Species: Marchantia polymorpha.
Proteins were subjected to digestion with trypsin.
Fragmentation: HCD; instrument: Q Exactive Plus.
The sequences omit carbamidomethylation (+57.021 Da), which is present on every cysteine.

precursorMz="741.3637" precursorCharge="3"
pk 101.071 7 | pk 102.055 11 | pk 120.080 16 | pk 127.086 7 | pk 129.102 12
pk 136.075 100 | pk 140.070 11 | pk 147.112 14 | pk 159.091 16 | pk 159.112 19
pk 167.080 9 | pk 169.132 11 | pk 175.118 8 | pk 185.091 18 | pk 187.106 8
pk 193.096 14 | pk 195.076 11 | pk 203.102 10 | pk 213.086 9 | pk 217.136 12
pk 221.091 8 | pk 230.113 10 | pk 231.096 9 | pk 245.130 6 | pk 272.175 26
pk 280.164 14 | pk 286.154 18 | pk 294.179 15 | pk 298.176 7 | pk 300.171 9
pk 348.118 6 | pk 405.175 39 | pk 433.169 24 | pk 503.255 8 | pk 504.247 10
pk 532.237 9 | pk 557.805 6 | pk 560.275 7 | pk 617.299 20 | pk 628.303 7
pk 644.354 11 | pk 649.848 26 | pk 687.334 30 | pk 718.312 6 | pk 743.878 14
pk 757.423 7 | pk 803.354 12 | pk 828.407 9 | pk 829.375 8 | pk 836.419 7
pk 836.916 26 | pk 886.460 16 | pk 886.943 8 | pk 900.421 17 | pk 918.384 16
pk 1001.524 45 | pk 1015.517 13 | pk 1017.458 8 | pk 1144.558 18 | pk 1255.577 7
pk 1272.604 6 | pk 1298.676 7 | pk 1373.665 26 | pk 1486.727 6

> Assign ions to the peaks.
{"y1 +K": 147.112, "y2 +F": 294.179, "y5 +NHV": 644.354, "y6 +I": 757.423, "y8 +EE": 1015.517, "y9 +E": 1144.558, "y10 +Q": 1272.604, "y11 +T": 1373.665, "y11^2": 687.334, "y12^2 +I": 743.878, "y13^2 +W": 836.916, "y14^2 +V": 886.460, "b2 +ET": 231.096, "y1-H2O": 129.102, "y10-NH3": 1255.577, "y10-NH3^2": 628.303, "y13-NH3^2": 828.407, "b2-H2O": 213.086, "b4-H2O": 433.169, "b5-H2O": 532.237, "b6-H2O": 718.312, "a1": 102.055, "a2": 203.102, "internal GY-CO": 193.096, "internal GY": 221.091, "internal TQ": 230.113, "internal WI-CO": 272.175, "internal VW": 286.154, "internal WI": 300.171, "immonium Q": 101.071, "immonium F": 120.080, "immonium Y": 136.075, "immonium W": 159.091}

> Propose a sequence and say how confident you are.
ETGYVWITQEEEINHVFK - confident, 99%

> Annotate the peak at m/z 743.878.
m/z 743.878 is y12^2: the last 12 residues (ITQEEEINHVFK), charge 2+.

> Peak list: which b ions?
b2.

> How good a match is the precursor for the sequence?
We calculate m/z 741.3637, so the error is +0.1 ppm.